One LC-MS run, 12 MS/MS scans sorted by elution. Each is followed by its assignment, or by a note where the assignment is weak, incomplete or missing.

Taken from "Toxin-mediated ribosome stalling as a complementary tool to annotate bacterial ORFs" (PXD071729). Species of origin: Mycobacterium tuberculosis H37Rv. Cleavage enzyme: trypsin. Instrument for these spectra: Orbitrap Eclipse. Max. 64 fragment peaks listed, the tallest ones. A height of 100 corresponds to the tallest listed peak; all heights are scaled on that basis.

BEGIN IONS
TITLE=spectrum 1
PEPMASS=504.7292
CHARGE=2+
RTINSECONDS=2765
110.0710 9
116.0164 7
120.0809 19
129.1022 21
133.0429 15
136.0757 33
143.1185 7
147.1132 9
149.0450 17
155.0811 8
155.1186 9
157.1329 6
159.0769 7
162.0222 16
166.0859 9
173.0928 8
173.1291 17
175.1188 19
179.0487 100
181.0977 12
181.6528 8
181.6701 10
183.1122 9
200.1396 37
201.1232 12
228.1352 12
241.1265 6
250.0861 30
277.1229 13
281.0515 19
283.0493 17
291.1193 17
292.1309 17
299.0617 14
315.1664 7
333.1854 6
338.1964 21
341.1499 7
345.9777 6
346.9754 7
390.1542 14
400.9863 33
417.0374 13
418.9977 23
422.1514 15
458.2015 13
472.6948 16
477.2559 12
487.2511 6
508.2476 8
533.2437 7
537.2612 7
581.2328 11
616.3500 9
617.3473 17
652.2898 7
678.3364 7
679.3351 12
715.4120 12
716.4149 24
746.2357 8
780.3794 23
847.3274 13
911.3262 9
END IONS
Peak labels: y1 +C(+57.02) at 179.0487 | y2 +A at 250.0861 | y5 +PVS at 533.2437 | b3 +AGV at 228.1352 | b5-H2O at 458.2015 | a3 at 200.1396 | immonium C(cam) at 133.0429
Candidates, best first: {"AGVM(+15.99)TPVSAC(+57.02)": "65%"}
Measured neutral mass: 1007.444 Da

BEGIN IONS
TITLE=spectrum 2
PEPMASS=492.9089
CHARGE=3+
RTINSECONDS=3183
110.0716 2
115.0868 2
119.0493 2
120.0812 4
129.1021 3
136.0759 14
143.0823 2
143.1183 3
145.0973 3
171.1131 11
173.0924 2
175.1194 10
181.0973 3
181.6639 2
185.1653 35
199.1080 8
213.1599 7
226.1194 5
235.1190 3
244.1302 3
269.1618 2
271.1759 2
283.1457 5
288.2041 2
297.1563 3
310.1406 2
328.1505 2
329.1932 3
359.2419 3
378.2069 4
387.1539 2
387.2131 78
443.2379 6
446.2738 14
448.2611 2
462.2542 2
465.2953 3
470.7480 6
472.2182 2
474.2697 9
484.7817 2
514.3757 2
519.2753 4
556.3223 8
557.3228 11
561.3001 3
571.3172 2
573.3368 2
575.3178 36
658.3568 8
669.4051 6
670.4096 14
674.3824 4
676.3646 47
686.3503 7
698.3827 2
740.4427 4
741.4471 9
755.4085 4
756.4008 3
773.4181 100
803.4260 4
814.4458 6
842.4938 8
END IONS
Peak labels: y5 at 474.2697 | y6 +S at 561.3001 | y7 +L at 674.3824 | y8 +E at 803.4260 | y9²⁺ +H at 470.7480 | y10²⁺ +P at 519.2753 | y1-H2O at 129.1021 | a2 at 283.1457 | immonium H at 110.0716 | immonium F at 120.0812 | immonium Y at 136.0759
Candidates, best first: {"YFEPHELSAGQAK": "85%"}
Precursor error: +0.3 ppm
Cleavages seen: 6 of 12
Source protein: Long-chain-fatty-acid--AMP ligase FadD23 (fadD23, P9WQ47)
Residues: 351-363
Measured neutral mass: 1475.705 Da

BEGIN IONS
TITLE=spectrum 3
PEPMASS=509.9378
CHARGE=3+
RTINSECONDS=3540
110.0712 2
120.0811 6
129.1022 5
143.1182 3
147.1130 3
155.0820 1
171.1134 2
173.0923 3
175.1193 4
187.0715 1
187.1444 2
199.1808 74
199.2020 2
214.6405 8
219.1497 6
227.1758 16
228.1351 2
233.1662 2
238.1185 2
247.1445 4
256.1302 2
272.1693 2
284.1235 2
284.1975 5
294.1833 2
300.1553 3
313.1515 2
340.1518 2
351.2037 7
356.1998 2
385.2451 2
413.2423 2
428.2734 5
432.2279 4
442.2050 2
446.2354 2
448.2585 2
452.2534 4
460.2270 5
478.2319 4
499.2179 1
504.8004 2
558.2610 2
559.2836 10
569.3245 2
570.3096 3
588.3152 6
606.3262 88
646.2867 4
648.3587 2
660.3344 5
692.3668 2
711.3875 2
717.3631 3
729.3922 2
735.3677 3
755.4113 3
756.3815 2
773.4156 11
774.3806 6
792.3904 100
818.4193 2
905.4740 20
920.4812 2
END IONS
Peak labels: y1 +R at 175.1193 | y3 +PR at 428.2734 | y3²⁺ at 214.6405 | y6 +PAD at 711.3875 | y6²⁺ at 356.1998 | y8²⁺ +AL at 448.2585 | y9²⁺ +L at 504.8004 | y10²⁺ +E at 569.3245 | y12²⁺ +GT at 648.3587
Candidates, best first: {"SGSGTELALPADPRR as its M+1 isotope": "80%"}
Measured neutral mass: 1526.792 Da (M+1 peak)

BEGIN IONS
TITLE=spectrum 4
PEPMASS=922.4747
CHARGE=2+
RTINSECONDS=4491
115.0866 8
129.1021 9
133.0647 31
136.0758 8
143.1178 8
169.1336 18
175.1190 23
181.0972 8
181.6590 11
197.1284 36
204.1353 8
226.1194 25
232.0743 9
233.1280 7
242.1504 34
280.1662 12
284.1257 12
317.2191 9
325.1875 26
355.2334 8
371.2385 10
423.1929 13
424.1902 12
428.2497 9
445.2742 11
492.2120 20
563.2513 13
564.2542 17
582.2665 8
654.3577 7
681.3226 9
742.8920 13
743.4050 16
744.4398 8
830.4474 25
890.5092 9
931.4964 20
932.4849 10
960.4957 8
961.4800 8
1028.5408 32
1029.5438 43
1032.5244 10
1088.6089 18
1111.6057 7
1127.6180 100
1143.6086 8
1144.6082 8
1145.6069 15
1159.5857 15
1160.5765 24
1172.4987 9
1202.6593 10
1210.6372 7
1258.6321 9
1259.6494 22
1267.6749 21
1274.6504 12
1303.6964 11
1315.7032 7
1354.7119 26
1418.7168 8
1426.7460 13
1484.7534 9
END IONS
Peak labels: y1 +R at 175.1190 | y3 +PV at 371.2385 | y7 at 830.4474 | y8 +T at 931.4964 | y9 +P at 1028.5408 | y10 +M at 1159.5857 | y11 +V at 1258.6321 | b2 +VP at 197.1284 | a2 at 169.1336 | immonium Y at 136.0758 | y9+i at 1029.5438
Candidates, best first: {"VPYPQVMPTQETTPVR as its M+1 isotope": "95%"}
Cleavages seen: 8 of 15
Source protein: Phospholipase C A (plcA, P9WIB5)
Residues: 497-512
Measured neutral mass: 1842.935 Da (M+1 peak)

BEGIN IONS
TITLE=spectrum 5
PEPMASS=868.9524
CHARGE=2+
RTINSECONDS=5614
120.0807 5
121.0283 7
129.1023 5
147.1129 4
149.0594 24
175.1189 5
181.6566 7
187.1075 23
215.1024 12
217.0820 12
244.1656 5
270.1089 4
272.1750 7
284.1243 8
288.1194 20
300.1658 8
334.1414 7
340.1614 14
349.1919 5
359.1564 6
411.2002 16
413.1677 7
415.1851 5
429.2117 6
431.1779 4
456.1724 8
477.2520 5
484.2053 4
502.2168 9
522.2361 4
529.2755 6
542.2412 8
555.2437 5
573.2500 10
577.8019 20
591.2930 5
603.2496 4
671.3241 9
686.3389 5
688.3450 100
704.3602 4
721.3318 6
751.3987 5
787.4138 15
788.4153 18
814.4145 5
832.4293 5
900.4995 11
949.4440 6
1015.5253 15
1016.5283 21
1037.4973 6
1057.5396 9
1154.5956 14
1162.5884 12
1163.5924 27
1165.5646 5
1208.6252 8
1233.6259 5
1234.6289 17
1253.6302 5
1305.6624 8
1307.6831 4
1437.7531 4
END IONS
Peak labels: y1 +K at 147.1129 | y2 +P at 244.1656 | y7 at 751.3987 | y11 at 1208.6252 | y12 +V at 1307.6831 | b3 +LWE at 429.2117 | y1-H2O at 129.1023 | b3-H2O at 411.2002 | a2 at 272.1750
Candidates, best first: {"LWEVSEQLTGVSYPK as its M+1 isotope": "85%"}
Cleavages seen: 5 of 14
Source protein: Possible oxidoreductase (Rv2263, O53537)
Residues: 301-315
Measured neutral mass: 1735.890 Da (M+1 peak)

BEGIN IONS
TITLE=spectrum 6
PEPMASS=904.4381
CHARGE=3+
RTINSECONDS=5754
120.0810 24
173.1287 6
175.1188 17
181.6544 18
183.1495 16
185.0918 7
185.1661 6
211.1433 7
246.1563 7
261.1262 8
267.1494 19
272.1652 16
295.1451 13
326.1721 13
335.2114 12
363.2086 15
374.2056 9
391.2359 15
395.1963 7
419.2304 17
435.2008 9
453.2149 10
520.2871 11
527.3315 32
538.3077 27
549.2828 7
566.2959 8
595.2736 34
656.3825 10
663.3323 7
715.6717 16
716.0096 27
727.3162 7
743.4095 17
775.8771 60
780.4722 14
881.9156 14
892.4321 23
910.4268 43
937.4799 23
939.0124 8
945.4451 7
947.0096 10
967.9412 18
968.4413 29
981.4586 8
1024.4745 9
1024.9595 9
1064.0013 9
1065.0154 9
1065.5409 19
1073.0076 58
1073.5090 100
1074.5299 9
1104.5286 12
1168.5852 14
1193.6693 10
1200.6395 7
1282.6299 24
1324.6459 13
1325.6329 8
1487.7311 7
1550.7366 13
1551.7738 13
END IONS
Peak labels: y1 +R at 175.1188 | y2 +A at 246.1563 | y5 +PAL at 527.3315 | y6 +E at 656.3825 | y7 +S at 743.4095 | y9 +GH at 937.4799 | y10 +Q at 1065.5409 | y12 +C(+57.02)V at 1324.6459 | y14 +PE at 1550.7366 | y14²⁺ at 775.8771 | y16²⁺ +PD at 881.9156 | y17²⁺ +G at 910.4268 | y18²⁺ +D at 967.9412 | y19²⁺ +L at 1024.4745 | y20²⁺ +P at 1073.0076 | b2 +FF at 295.1451 | b4 +TG at 453.2149 | b5 +L at 566.2959 | y20-H2O²⁺ at 1064.0013 | b4-H2O at 435.2008 | a2 at 267.1494 | a5 at 538.3077 | internal LP-CO at 183.1495 | internal LP at 211.1433 | internal PLD at 326.1721 | internal FTGL at 419.2304 | internal PLDGPD at 595.2736 | immonium F at 120.0810 | y18²⁺+i at 968.4413 | y20²⁺+i at 1073.5090
Candidates, best first: {"FFTGLPLDGPDPEC(+57.02)VQGHSEPALAR as its M+1 isotope": "99%"}
Cleavages seen: 16 of 24
Source protein: Mycofactocin maturase MftC (mftC, P9WJ79)
Residues: 328-352
Measured neutral mass: 2710.292 Da (M+1 peak)

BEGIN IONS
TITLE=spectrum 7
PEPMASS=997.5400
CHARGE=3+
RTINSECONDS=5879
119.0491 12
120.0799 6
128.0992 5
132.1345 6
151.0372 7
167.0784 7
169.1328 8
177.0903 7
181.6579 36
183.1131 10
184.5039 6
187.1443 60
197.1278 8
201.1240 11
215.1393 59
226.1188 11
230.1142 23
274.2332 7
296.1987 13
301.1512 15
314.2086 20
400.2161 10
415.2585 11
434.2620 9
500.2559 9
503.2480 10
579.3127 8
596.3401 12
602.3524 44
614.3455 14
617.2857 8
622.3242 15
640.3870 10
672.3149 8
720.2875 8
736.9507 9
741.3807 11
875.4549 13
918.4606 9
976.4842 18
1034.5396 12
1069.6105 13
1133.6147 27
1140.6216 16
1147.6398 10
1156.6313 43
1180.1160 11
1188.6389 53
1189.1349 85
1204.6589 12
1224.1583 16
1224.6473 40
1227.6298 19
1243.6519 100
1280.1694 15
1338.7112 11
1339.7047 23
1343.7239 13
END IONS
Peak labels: y4 at 434.2620 | y6 +PA at 602.3524 | y9 +GSE at 875.4549 | y10 +T at 976.4842 | y13 +PGL at 1243.6519 | y13²⁺ at 622.3242 | y24²⁺ at 1188.6389 | y25²⁺ +A at 1224.1583 | y27²⁺ +TQ at 1338.7112 | b2 +TL at 215.1393 | b3 +V at 314.2086 | b4 +T at 415.2585 | b6 +QA at 614.3455 | y24-CH4SO²⁺ at 1156.6313 | y24-NH3²⁺ at 1180.1160 | b2-H2O at 197.1278 | b3-H2O at 296.1987 | b6-H2O at 596.3401 | a2 at 187.1443 | internal VT-H2O at 183.1131 | internal VT at 201.1240 | internal TQ at 230.1142 | internal TQA at 301.1512 | internal PVGVM(+15.99) at 500.2559 | y24²⁺+i at 1189.1349
Candidates, best first: {"TLVTQAPVGVM(+15.99)VGHLQVPGLTGSEPASLSK as its M+1 isotope": "90%"}
Cleavages seen: 10 of 29
Source protein: Beta-hexosaminidase LpqI (lpqI, L7N6B0)
Residues: 258-287
Measured neutral mass: 2989.598 Da (M+1 peak)

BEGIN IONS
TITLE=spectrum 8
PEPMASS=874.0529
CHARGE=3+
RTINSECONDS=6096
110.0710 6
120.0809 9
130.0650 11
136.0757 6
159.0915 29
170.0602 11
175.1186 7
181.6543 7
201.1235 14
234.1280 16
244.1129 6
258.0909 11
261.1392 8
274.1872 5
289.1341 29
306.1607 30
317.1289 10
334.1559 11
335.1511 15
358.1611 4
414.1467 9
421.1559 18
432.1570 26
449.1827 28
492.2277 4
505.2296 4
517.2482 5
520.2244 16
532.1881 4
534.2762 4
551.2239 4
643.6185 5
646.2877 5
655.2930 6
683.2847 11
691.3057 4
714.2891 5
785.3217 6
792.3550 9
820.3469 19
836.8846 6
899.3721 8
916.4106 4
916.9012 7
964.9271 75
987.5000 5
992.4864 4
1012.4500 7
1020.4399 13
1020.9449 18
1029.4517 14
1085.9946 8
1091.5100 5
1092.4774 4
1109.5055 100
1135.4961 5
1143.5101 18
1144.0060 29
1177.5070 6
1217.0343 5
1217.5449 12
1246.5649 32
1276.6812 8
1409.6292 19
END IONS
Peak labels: y1 +R at 175.1186 | y2 +C(+57.02) at 335.1511 | y4 +SE at 551.2239 | y5 +Y at 714.2891 | y6 +A at 785.3217 | y7 +N at 899.3721 | y8 +L at 1012.4500 | y9 +P at 1109.5055 | y10 +H at 1246.5649 | y11 +Y at 1409.6292 | y14²⁺ +C(+57.02)YV at 916.4106 | y15²⁺ +P at 964.9271 | y16²⁺ +E at 1029.4517 | y17²⁺ +I at 1085.9946 | y18²⁺ +D at 1143.5101 | y19²⁺ +F at 1217.0343 | b2 +WF at 334.1559 | b3 +D at 449.1827 | b5 +IE at 691.3057 | y9-H2O at 1091.5100 | y9-NH3 at 1092.4774 | y16-H2O²⁺ at 1020.4399 | y16-NH3²⁺ at 1020.9449 | a2 at 306.1607 | internal PC(+57.02) at 258.0909 | internal DIE at 358.1611 | internal PC(+57.02)Y at 421.1559 | internal FDIE at 505.2296 | internal PC(+57.02)YV at 520.2244 | internal PC(+57.02)YVY at 683.2847 | internal PC(+57.02)YVYH at 820.3469 | immonium H at 110.0710 | immonium F at 120.0809 | immonium Y at 136.0757 | immonium W at 159.0915 | y18²⁺+i at 1144.0060 | y19²⁺+i at 1217.5449
Candidates, best first: {"WFDIEPC(+57.02)YVYHPLNAYSEC(+57.02)R as its M+1 isotope": "99%"}
Cleavages seen: 16 of 19
Source protein: Carotenoid cleavage oxygenase (Rv0654, P9WPR5)
Residues: 304-323
Measured neutral mass: 2619.137 Da (M+1 peak)

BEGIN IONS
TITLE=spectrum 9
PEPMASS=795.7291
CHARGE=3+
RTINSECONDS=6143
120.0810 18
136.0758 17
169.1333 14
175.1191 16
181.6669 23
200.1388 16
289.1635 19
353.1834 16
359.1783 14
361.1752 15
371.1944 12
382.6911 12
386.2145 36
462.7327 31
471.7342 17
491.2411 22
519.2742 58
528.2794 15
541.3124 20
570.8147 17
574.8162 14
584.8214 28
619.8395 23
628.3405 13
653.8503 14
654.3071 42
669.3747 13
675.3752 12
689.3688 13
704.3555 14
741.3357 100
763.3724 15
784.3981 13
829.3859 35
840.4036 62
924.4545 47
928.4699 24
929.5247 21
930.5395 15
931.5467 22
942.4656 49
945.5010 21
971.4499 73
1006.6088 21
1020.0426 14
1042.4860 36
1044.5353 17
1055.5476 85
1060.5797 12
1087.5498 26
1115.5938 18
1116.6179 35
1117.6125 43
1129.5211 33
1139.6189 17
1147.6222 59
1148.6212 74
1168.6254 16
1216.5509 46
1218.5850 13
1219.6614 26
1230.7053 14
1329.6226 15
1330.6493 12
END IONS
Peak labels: y1 +R at 175.1191 | y3 +GG at 289.1635 | y5 +MA at 491.2411 | y6 +Y at 654.3071 | y7 +S at 741.3357 | y8 +V at 840.4036 | y9 +M at 971.4499 | y10 +A at 1042.4860 | y11 +S at 1129.5211 | y12 +S at 1216.5509 | y13 +L at 1329.6226 | b5 at 541.3124 | b6 +Q at 669.3747 | b7 +D at 784.3981 | b9 +GT at 942.4656 | b9²⁺ at 471.7342 | b10 +L at 1055.5476 | b10²⁺ at 528.2794 | b11 +L at 1168.6254 | b11²⁺ at 584.8214 | b12²⁺ +S at 628.3405 | y15-H2O²⁺ at 763.3724 | b2-NH3²⁺ at 120.0810 | b9-H2O at 924.4545 | b9-H2O²⁺ at 462.7327 | b10-H2O²⁺ at 519.2742 | immonium Y at 136.0758
Candidates, best first: {"RVDAVQDGTLLSSAMVSYMAGGR as its M+1 isotope": "99%"}
Cleavages seen: 15 of 22
Source protein: Probable acyl-CoA thioesterase II TesB1 (tesB1, O06135)
Residues: 97-119
Measured neutral mass: 2384.165 Da (M+1 peak)

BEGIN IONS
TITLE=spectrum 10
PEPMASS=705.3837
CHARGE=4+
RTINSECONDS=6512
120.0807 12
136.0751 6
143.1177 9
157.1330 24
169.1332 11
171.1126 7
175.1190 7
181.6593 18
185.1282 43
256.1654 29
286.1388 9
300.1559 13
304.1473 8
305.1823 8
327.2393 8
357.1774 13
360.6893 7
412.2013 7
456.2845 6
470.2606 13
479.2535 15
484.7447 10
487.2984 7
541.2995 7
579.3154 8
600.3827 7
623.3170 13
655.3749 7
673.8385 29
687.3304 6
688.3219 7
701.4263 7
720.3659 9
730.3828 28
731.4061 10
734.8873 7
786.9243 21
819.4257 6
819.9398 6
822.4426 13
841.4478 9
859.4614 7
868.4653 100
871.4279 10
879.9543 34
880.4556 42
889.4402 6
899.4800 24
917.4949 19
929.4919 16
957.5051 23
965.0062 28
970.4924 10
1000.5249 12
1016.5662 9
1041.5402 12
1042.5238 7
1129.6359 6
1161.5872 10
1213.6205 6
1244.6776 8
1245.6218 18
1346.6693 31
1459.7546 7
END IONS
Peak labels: y9 at 917.4949 | y10 +V at 1016.5662 | y11 +L at 1129.6359 | y12 +D at 1244.6776 | y14²⁺ +SH at 734.8873 | y16²⁺ +AV at 819.9398 | y17²⁺ +P at 868.4653 | y17³⁺ at 579.3154 | b4 at 456.2845 | b14²⁺ at 786.9243 | y9-H2O at 899.4800 | y17-H2O²⁺ at 859.4614 | b10-NH3 at 1161.5872 | b18-NH3²⁺ at 970.4924 | internal VGE at 286.1388 | internal VGEA at 357.1774
Candidates, best first: {"QTLLWQDPVPAVSHDLVGEAEIASLK as its M+2 isotope": "85%"}
Cleavages seen: 8 of 25
Source protein: Catalase-peroxidase (katG, P9WIE5)
Residues: 434-459
Measured neutral mass: 2817.506 Da (M+2 peak)

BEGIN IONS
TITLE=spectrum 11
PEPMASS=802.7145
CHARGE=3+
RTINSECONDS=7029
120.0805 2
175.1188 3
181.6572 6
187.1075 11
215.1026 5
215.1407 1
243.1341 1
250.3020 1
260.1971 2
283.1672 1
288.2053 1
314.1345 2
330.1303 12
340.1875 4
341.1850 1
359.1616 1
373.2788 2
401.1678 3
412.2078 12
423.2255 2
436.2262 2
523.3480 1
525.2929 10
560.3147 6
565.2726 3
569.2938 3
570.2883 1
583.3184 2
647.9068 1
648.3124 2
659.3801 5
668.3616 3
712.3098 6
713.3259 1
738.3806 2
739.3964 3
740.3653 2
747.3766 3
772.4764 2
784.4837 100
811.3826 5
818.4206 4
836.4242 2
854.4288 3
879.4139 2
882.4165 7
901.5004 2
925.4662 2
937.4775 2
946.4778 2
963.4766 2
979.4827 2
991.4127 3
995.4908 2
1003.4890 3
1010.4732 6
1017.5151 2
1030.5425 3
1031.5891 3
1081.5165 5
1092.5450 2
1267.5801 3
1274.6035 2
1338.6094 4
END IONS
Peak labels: y1 +R at 175.1188 | y3 +AW(+3.99) at 436.2262 | y4 +E at 565.2726 | y5 +M(+15.99) at 712.3098 | y6 +V at 811.3826 | y7 +A at 882.4165 | y8 +Q at 1010.4732 | y9 +A at 1081.5165 | y11 +DA at 1267.5801 | y12 +A at 1338.6094 | y18²⁺ at 1003.4890 | b2 +DV at 215.1026 | b3 +D at 330.1303 | b4 +A at 401.1678 | y5-CH4SO at 648.3124 | y6-CH4SO at 747.3766 | y7-CH4SO at 818.4206 | y8-CH4SO at 946.4778 | y9-CH4SO at 1017.5151 | a2 at 187.1075 | internal PLE at 340.1875 | internal PLETQ at 569.2938 | internal PLETQV at 668.3616
Candidates, best first: {"DVDAPLETQVADAAQAVM(+15.99)EAW(+3.99)R": "85%"}
Precursor error: +2.0 ppm
Cleavages seen: 13 of 21
Source protein: Probable transcriptional regulatory protein (Possibly ArsR-family) (Rv0576, O53773)
Residues: 310-331
Measured neutral mass: 2405.122 Da

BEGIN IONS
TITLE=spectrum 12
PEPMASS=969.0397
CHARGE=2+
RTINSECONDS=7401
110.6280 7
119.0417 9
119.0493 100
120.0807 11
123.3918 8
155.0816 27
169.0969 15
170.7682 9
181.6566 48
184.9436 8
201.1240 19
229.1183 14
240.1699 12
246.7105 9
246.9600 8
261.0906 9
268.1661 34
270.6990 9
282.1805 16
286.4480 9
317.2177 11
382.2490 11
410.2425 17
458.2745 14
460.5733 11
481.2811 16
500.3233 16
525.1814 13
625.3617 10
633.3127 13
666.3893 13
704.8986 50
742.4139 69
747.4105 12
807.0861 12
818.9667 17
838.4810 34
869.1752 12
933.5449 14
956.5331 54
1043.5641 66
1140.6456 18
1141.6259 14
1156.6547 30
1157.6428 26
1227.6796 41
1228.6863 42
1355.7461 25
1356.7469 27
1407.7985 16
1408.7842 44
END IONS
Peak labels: y6 at 633.3127 | y9 +PLL at 956.5331 | y10 +S at 1043.5641 | y11 +L at 1156.6547 | y12 +A at 1227.6796 | y13 +Q at 1355.7461 | y16²⁺ +PAL at 818.9667 | b2 +DL at 229.1183 | a2 at 201.1240 | internal LAP at 282.1805 | internal PALQ at 410.2425 | internal PALQA at 481.2811 | y12+i at 1228.6863 | y13+i at 1356.7469
Candidates, best first: {"DLAPALQALSPLLGSWAGR as its M+1 isotope": "90%"}
Cleavages seen: 8 of 18
Source protein: Peroxynitrite isomerase 1 (Rv2717c, P9WFG7)
Residues: 4-22
Measured neutral mass: 1936.065 Da (M+1 peak)